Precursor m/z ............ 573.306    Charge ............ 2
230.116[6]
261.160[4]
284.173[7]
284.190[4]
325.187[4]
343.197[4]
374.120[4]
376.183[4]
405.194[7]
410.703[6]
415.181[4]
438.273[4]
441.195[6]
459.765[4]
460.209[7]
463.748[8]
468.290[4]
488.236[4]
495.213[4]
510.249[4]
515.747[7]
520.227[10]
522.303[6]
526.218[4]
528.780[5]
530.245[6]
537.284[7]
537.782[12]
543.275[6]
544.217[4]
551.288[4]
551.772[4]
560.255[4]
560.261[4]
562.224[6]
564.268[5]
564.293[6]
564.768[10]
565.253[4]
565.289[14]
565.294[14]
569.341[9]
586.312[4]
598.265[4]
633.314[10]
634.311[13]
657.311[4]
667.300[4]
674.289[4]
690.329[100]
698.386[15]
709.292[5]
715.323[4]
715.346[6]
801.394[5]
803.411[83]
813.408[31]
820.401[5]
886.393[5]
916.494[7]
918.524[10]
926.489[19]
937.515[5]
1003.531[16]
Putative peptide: AASIIGIDEEK, 99%
Modified residues: none
Elemental formula: C49H84N12O19
Backbone bonds with an ion: 8 of 10
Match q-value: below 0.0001
Stretches of unproven order: E9-K11
Fragment matches:
230.116,b3
325.187,b4-H2O
343.197,b4
374.120,int(DEE)
405.194,y3
415.181,int(GIDE)
438.273,b5-H2O
520.227,y4
528.780,y10-H2O++
537.782,y10++
564.293,prec-H2O++
633.314,y5
690.329,y6
803.411,y7
916.494,y8
1003.531,y9
Probable co-eluting peptide: AFLDETLAHK, charge 2, m/z 572.80; its peaks: y2 284.173, y4 468.290, y5 569.341, y6 698.386, y7 813.408, y8 926.489

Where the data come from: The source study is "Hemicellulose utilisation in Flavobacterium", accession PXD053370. Origin (species): Flavobacterium sp. F52. Conditions of this sample: strain: DSM2064 (UW101); material: whole cells; medium: minimal A medium with xyloglucan. The proteins had been digested by trypsin. MS/MS acquired on Orbitrap Fusion.